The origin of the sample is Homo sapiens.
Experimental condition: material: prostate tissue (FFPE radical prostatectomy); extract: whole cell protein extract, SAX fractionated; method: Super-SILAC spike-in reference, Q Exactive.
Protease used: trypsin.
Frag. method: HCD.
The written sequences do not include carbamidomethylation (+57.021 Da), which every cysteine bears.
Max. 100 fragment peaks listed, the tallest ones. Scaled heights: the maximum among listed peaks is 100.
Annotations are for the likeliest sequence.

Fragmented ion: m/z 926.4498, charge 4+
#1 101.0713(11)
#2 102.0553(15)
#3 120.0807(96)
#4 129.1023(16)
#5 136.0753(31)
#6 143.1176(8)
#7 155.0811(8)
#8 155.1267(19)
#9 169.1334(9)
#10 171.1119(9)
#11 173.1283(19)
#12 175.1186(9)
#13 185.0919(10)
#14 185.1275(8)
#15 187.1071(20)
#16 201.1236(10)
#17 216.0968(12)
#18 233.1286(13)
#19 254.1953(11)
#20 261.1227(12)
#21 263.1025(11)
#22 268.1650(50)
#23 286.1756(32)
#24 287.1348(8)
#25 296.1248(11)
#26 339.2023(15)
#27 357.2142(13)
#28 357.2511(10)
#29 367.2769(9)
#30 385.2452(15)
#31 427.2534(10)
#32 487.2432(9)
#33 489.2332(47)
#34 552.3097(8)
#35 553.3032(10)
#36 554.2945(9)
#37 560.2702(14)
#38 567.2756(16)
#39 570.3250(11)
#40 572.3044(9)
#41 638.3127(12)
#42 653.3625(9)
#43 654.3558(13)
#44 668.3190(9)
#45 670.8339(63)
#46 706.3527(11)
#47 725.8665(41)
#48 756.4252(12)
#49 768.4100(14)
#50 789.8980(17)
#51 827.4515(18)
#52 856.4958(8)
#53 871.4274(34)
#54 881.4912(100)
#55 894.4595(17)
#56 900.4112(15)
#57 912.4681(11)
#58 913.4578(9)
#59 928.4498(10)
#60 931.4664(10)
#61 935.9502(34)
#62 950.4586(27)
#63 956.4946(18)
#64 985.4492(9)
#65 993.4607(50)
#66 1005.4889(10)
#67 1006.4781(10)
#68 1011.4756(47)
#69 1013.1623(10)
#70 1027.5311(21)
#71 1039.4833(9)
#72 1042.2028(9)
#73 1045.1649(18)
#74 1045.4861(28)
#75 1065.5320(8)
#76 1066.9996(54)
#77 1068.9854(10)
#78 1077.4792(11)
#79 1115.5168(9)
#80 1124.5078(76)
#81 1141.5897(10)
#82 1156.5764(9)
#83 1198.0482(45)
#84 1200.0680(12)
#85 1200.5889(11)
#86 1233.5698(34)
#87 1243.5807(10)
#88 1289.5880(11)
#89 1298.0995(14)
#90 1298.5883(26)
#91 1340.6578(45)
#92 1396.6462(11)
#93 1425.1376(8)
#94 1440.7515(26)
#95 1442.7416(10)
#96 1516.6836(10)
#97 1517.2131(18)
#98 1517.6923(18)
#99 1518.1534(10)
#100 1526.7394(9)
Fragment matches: y1 +R = 175.1186 | y11++ = 725.8665 | y12++ +Q = 789.8980 | y13++ +Y = 871.4274 | y14++ +E = 935.9502 | y15++ +D = 993.4607 | y16++ +F = 1066.9996 | y17++ +D = 1124.5078 | y18++ +F = 1198.0482 | y19++ +A = 1233.5698 | y20++ +E = 1298.0995 | y25++ = 1516.6836 | y25+++ = 1011.4756 | y26+++ +T = 1045.1649 | b2 +VS = 187.1071 | b3 +V = 286.1756 | b4 +V = 385.2452 | b6 +AN = 570.3250 | b10 = 912.4681 | y5-NH3 = 706.3527 | y17-H2O++ = 1115.5168 | y20-NH3++ = 1289.5880 | b3-H2O = 268.1650 | b6-H2O = 552.3097 | b6-NH3 = 553.3032 | b7-H2O = 653.3625 | b7-NH3 = 654.3558 | b10-H2O = 894.4595 | a4 = 357.2511 | internal VA-CO = 143.1176 | internal GP = 155.0811 | internal VA = 171.1119 | internal PS = 185.0919 | internal NT = 216.0968 | internal FD = 263.1025 | internal ANT = 287.1348 | internal SVVA = 357.2142 | internal PSGPVE = 567.2756 | immonium Q = 101.0713 | immonium E = 102.0553 | immonium F = 120.0807 | immonium Y = 136.0753
Top candidate: VSVVANTPSGPVEAFDFDEYQPEMLEKFRNMR
Confidence: high, 99%
Other contenders: none
Molecular formula: C164H248N42O52S2; Monoisotopic mass: 3701.7494 Da; Mass error: +5.6 ppm; Bonds covered: 17 of 31; Protein's organism: Homo sapiens